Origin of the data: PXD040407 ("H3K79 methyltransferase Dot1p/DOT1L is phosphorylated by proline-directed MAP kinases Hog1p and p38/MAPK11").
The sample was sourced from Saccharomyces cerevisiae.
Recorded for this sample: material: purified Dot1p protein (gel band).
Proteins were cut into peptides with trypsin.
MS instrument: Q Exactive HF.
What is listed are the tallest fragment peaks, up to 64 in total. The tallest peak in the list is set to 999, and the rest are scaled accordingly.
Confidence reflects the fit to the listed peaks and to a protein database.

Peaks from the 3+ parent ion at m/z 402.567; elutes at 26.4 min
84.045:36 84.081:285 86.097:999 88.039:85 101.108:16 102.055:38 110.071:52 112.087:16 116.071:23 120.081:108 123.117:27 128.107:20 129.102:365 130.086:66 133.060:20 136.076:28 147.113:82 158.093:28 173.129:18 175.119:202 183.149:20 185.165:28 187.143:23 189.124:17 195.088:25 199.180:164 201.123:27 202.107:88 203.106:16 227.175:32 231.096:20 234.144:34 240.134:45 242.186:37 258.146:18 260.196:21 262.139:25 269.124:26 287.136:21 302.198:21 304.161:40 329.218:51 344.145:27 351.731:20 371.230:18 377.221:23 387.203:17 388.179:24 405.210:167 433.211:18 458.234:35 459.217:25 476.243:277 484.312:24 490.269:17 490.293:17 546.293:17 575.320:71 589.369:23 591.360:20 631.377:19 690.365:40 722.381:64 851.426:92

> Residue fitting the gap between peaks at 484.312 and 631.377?
The gap amounts to 147.065; the matching residue is phenylalanine (F) at residue mass 147.068.

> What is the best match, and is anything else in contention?
IIKEFVATER (confidence 99%)

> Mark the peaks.
175.119: y1
304.161: y2
405.210: y3
203.106: y3 2+
476.243: y4
575.320: y5
722.381: y6
851.426: y7
490.269: y8 2+
227.175: b2
484.312: b4
631.377: b5
158.093: y1-NH3
287.136: y2-NH3
387.203: y3-H2O
388.179: y3-NH3
458.234: y4-H2O
459.217: y4-NH3
234.144: b4-NH3 2+
199.180: a2
231.096: int TE
240.134: int KE-H2O
242.186: int IK
258.146: int KE
371.230: int IKE
84.045: imm(E-H2O)
84.081: imm(K-NH3)
86.097: imm(L/I)
101.108: imm(K)
102.055: imm(E)
112.087: imm(R-NH3)
120.081: imm(F)